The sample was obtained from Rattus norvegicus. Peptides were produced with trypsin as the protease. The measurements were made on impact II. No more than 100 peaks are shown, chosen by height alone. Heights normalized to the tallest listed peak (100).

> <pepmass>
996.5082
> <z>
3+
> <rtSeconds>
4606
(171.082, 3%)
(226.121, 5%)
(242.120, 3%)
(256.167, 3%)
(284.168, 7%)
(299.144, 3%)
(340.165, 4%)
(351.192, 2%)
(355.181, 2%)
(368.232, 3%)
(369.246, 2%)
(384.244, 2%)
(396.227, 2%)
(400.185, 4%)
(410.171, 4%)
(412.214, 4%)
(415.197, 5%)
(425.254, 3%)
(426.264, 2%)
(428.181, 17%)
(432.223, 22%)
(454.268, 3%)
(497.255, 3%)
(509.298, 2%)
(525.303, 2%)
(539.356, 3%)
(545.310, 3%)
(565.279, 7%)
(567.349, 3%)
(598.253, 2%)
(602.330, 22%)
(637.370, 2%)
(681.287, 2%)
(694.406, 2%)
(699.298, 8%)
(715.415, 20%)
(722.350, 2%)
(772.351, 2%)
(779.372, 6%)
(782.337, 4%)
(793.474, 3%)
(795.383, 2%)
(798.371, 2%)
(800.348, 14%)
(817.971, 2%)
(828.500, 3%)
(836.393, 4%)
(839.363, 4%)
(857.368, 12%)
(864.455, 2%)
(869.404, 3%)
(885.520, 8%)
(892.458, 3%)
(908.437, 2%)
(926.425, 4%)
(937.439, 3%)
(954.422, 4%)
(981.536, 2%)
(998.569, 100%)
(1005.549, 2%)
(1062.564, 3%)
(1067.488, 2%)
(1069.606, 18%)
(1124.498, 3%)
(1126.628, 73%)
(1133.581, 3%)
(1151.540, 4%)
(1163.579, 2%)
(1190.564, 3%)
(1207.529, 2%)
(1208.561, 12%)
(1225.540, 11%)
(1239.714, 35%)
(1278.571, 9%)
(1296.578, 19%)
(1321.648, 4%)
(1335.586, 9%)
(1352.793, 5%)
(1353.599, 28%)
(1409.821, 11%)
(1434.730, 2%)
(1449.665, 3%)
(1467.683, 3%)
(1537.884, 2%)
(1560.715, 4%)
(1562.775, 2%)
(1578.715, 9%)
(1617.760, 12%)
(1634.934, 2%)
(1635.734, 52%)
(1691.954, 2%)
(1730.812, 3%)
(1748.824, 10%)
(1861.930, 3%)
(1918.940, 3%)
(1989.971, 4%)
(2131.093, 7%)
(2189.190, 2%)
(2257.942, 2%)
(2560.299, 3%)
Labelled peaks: 226.12 internal PQ | 340.17 internal GPQG | 396.23 internal PQGL | 400.19 a5 | 410.17 b5-H2O | 415.20 y4-NH3 | 428.18 b5 | 432.22 y4 | 454.27 internal P[Oxidation]GILG | 545.31 y5 | 598.25 b7 | 602.33 y6 | 681.29 b8-H2O | 699.30 b8 | 715.42 y7 | 772.35 a9 | 782.34 b9-H2O | 800.35 b9 | 817.97 y17^2+ | 828.50 y8 | 839.36 b10-H2O | 857.37 b10 | 885.52 y9 | 926.43 a11 | 954.42 b11 | 981.54 y10-NH3 | 998.57 y10 | 1069.61 y11 | 1124.50 b13 | 1126.63 y12 | 1207.53 b14-H2O | 1225.54 b14 | 1239.71 y13 | 1278.57 b15-H2O | 1296.58 b15 | 1335.59 b16-H2O | 1352.79 y14 | 1353.60 b16 | 1409.82 y15 | 1537.88 y16 | 1560.72 b18-H2O | 1578.72 b18 | 1634.93 y17 | 1635.73 b19 | 1691.95 y18 | 1730.81 b20-H2O | 1748.82 b20 | 1918.94 b22 | 1989.97 b23
Candidate: GPSGEP[Oxidation]GTTGPP[Oxidation]GTAGPQGLLGAP[Oxidation]GILGLP[Oxidation]GSR
Estimated probability: 70%
Neutral mass: 2986.503 Da